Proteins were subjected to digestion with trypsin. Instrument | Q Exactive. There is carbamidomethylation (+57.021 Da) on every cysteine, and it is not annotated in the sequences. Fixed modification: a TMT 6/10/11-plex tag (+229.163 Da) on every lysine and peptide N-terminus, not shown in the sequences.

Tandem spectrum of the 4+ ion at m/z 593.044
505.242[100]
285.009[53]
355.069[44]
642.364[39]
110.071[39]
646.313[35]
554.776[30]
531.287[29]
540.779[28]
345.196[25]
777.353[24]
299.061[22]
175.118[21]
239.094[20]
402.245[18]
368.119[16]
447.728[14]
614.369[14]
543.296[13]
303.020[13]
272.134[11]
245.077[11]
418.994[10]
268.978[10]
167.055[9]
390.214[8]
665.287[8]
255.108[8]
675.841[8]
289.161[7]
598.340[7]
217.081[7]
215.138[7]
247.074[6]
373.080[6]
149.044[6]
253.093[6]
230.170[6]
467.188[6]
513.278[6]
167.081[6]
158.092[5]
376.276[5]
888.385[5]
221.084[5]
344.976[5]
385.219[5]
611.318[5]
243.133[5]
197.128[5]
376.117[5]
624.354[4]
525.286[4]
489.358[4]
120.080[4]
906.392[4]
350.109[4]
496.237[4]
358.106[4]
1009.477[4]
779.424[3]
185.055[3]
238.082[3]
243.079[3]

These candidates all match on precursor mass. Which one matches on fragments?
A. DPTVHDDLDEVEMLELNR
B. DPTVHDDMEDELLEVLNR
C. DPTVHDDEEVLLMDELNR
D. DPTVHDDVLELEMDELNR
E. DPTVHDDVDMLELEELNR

Option D, DPTVHDDVLELEMDELNR.

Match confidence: high, 99%
Identified fragments: immonium H 110.071; y1-NH3 158.092; y1 175.118; internal LE-CO 215.138; internal DE-CO 217.081; intact tag 230.170; internal LE 243.133; internal DE 245.077; internal MD 247.074; internal HD 253.093; y2-NH3 272.134; y2 289.161; b1 345.196; internal EMD-H2O 358.106; internal HDD 368.119; internal EMD 376.117; y3-NH3 385.219; b5++ 390.214; y3 402.245; b6++ 447.728; internal VHDD 467.188; b7-H2O++ 496.237; b7++ 505.242; y4-H2O 513.278; b3-H2O 525.286; y4 531.287; b3 543.296; b8++ 554.776; b9++ 611.318; a4 614.369; b4-H2O 624.354; b4 642.364; y5 646.313; internal PTVHDD 665.287; b10++ 675.841; y6 777.353; b5 779.424; y7-H2O 888.385; y7 906.392; b7 1009.477